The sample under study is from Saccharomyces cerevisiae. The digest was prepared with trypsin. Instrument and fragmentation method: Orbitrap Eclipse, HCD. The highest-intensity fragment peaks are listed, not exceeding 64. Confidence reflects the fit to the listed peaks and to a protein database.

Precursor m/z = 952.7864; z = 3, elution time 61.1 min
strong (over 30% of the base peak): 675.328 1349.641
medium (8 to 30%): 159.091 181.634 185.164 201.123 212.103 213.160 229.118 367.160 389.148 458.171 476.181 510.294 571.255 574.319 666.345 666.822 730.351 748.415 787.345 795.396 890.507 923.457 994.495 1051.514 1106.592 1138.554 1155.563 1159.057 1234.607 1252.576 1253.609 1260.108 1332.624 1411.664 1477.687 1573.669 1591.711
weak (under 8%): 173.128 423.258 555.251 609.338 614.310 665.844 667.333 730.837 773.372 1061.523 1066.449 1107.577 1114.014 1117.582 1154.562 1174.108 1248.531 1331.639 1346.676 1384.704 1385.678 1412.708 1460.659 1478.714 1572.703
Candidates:
#1 DLC[Carbamidomethyl]SITGFDGISLQPNSGAQGEYTGLR - 0.99
Formula: C121H190N34O44S
Mass error: -0.8 ppm
Intensity explained: 50%
Bonds covered: 12 of 26
Source protein: Glycine dehydrogenase (decarboxylating), mitochondrial (GCV2, P49095)
Organism: Saccharomyces cerevisiae
Residues whose order the peaks leave open: D1-L2, I5-G10, I11-L13, P15-N16, G21-E22, Y23-R27
Explained peaks: 609.338 = y5, 795.396 = y7, 923.457 = y8, 994.495 = y9, 1051.514 = y10, 1138.554 = y11, 1349.641 = y13, 675.328 = y13^2+, 1477.687 = y14, 1234.607 = y24^2+, 229.118 = b2, 389.148 = b3, 476.181 = b4, 1066.449 = b10, 1331.639 = y13-18, 1332.624 = y13-17, 1460.659 = y14-17, 730.351 = y14-18^2+, 730.837 = y14-17^2+, 458.171 = b4-18, 571.255 = b5-18, 201.123 = a2, 212.103 = PN internal, 555.251 = PNSGAQ internal